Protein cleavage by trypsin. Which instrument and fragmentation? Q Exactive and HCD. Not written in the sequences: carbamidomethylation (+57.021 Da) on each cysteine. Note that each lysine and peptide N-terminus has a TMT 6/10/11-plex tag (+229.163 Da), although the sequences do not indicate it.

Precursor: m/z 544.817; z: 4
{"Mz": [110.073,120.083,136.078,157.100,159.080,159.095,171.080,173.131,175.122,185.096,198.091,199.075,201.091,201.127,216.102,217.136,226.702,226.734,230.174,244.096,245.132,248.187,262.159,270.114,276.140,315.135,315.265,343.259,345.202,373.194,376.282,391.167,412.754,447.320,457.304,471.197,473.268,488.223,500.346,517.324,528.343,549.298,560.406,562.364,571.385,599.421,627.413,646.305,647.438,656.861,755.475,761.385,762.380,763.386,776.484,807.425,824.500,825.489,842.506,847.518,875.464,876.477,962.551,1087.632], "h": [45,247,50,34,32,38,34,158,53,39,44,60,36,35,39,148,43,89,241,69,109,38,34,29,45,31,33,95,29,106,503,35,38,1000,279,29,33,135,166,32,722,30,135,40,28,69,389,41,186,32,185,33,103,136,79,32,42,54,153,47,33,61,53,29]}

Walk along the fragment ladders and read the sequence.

The precursor m/z of 544.817 at charge 4+ translates to a neutral mass of 2175.239 Da.

y series, read from the C-terminus, starting from water plus a proton (19.018):
y1 376.282: +357.264 = K(+229.16)
y2 447.320: +71.038 = A
y3 560.406: +113.086 = L/I
y4 647.438: +87.032 = S
y5 776.484: +129.046 = E
y6 847.518: +71.034 = A
y7 962.551: +115.033 = D
What is left from the last y ion to MH+: 1213.70 = an unresolved gap

The b series goes from the N-terminus, and its starting value is a proton (1.007):
b1 343.259: +342.252 = L/I with the terminal +229.16
b2 457.304: +114.045 = N
b3 528.343: +71.039 = A
b4 627.413: +99.070 = V
b5 755.475: +128.062 = Q
b6 842.506: +87.031 = S

Given the precursor mass, the b ion at 842.506 and the y ion at 962.551 break bonds that are 372.20 apart: an unresolved gap

The steps fix LNAVQS<gap 372.20>DAESLAK, where a mass stands for residues that they leave open. L is written for L/I.

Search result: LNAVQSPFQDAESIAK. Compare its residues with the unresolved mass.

PFQ accounts for the 372.20 gap (calc. 372.180).
Peptide mass: 2175.194 Da (calculated).

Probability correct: 0.99
Matched peaks: {"120.083": "Imm-F", "157.100": "int. SP-CO", "173.131": "int. SI-CO", "185.096": "int. SP", "198.091": "int. QS-H2O", "201.091": "int. AE", "201.127": "int. SI", "216.102": "int. QS", "217.136": "int. PF-CO", "230.174": "intact tag", "244.096": "int. QD", "245.132": "int. PF", "276.140": "int. FQ", "315.135": "int. QDA", "315.265": "a(1)+", "343.259": "b(1)+", "373.194": "int. PFQ", "376.282": "y(1)+", "391.167": "int. FQD", "447.320": "y(2)+", "457.304": "b(2)+", "473.268": "y(7)-NH3++", "488.223": "int. PFQD", "500.346": "a(3)+", "528.343": "b(3)+", "560.406": "y(3)+", "599.421": "a(4)+", "627.413": "b(4)+", "647.438": "y(4)+", "755.475": "b(5)+", "776.484": "y(5)+", "824.500": "b(6)-H2O+", "842.506": "b(6)+", "847.518": "y(6)+", "962.551": "y(7)+"}